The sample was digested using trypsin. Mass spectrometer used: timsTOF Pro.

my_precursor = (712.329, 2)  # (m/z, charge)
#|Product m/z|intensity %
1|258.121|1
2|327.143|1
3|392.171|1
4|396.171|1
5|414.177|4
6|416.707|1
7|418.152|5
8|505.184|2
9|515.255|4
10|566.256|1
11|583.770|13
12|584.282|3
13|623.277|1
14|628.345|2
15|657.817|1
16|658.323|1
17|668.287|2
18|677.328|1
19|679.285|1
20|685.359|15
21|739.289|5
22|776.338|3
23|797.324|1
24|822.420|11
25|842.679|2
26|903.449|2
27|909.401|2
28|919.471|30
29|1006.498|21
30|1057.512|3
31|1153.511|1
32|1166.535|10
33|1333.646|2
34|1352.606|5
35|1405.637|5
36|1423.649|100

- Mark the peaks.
  258.121 (b2), 418.152 (b3), 505.184 (b4), 515.255 (y4), 583.770 (y10(2+)), 628.345 (y5), 668.287 (y11-NH3(2+)), 685.359 (y6), 739.289 (b6), 822.420 (y7), 909.401 (b8), 919.471 (y8), 1006.498 (y9), 1166.535 (y10), 1352.606 (y11), 1423.649 (parent)

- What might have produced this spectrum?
  AWC(+57.02)SPHGIENPR
Probability correct: 99%

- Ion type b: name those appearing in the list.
  b2, b3, b4, b6 and b8.

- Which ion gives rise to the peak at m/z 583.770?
  The peak at m/z 583.770 is y10(2+): the last 10 residues (CSPHGIENPR), charge 2+.